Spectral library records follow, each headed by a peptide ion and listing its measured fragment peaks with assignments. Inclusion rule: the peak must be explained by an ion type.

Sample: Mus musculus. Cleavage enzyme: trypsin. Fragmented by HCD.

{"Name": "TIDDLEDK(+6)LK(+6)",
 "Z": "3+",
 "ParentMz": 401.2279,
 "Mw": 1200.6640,
 "mzs": [102.055,135.122,136.106,153.133,187.144,197.128,215.139,266.216,344.144,379.246,436.759,492.275,494.273,515.359,626.389,644.401,757.485,872.512,987.538],
 "intensities": [0.054,0.305,0.125,0.145,1.000,0.051,0.130,0.095,0.063,0.066,0.046,0.067,0.067,0.150,0.072,0.226,0.110,0.043,0.043],
 "ann": ["imm E","y1-H2O","y1-NH3","y1","a2","b2-H2O","b2","y2","int. IDD","y6^2","y7^2","int. LEDK(+6)","y8^2","y4","y5-H2O","y5","y6","y7","y8"]}
Confidence: 0.99

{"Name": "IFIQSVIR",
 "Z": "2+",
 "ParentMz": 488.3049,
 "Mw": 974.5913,
 "mzs": [101.072,120.081,175.119,233.165,242.150,261.160,271.177,288.203,292.679,315.166,387.272,474.304,584.354,585.337,602.362,698.419,715.446,862.515],
 "intensities": [0.072,0.924,0.242,1.000,0.104,0.488,0.063,0.063,0.036,0.030,0.046,0.408,0.070,0.105,0.680,0.027,0.992,0.398],
 "ann": ["imm Q","imm F","y1","a2","int. IQ","b2","y2-NH3","y2","y5-H2O^2","int. QSV","y3","y4","y5-H2O","y5-NH3","y5","y6-NH3","y6","y7"]}
Confidence: 0.99

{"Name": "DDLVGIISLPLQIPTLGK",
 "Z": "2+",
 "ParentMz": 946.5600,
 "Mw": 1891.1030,
 "mzs": [129.102,147.113,204.134,231.061,272.160,312.191,316.150,317.217,339.202,344.145,443.213,452.285,472.240,482.223,500.235,515.318,585.324,613.318,628.401,795.430,966.597,1166.718,1279.799],
 "intensities": [0.111,0.090,0.137,0.161,0.094,0.228,0.127,0.096,0.411,0.471,0.137,0.219,0.085,0.143,0.318,1.000,0.087,0.212,0.150,0.105,0.486,0.182,0.135],
 "ann": ["y1-H2O","y1","y2","b2","int. TLG","int. IPT","a3","y3","int. PLQ","b3","b4","int. LPLQ","a5","b5-H2O","b5","y5","a6","b6","y6","b8-H2O","y9","y11","y12"]}
Confidence: 0.99

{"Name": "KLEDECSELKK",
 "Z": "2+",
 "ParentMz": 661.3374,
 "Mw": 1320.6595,
 "mzs": [101.108,102.055,129.102,130.086,147.113,224.176,225.160,242.186,257.197,275.207,320.091,353.217,371.228,388.291,486.256,588.782,597.290,604.368,615.301,652.332,652.826,836.416,906.387,916.369,917.362,934.380,951.445,1019.473,1029.462,1047.465,1062.485,1080.487,1175.565,1193.573],
 "intensities": [0.044,0.020,1.000,0.078,0.137,0.031,0.028,0.102,0.030,0.095,0.015,0.028,0.034,0.066,0.045,0.016,0.049,0.019,0.016,0.033,0.106,0.054,0.018,0.020,0.021,0.079,0.078,0.030,0.016,0.121,0.027,0.212,0.040,0.147],
 "ann": ["a1","imm E","y1-H2O","y1-NH3","y1","b2-H2O","b2-NH3","b2","y2-H2O","y2","int. ECS","b3-H2O","b3","y3","b4","y10-NH3^2","y10^2","y5","b5","precursor-H2O^2","precursor-NH3^2","y7","a8","b8-H2O","b8-NH3","b8","y8","a9","b9-H2O","b9","y9-H2O","y9","b10","y10"]}
Confidence: 0.99

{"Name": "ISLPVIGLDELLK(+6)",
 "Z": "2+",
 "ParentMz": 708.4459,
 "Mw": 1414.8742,
 "mzs": [102.055,135.122,153.133,173.128,183.112,201.123,266.216,296.196,310.211,358.158,367.233,379.300,423.294,480.316,508.342,551.844,595.341,623.368,736.454,793.474,906.557,1005.624,1102.679],
 "intensities": [0.205,0.713,0.189,0.272,0.317,0.600,0.140,0.392,0.422,0.107,0.104,0.106,0.052,0.104,0.185,0.306,0.107,0.117,0.140,0.755,1.000,0.241,0.882],
 "ann": ["imm E","y1-H2O","y1","a2","b2-H2O","b2","y2","b3-H2O","int. LPV","int. LDE","int. PVIG","y3","int. LPVI","int. PVIGL","y4","y10^2","int. PVIGLD","y5","y6","y7","y8","y9","y10"]}
Confidence: 0.99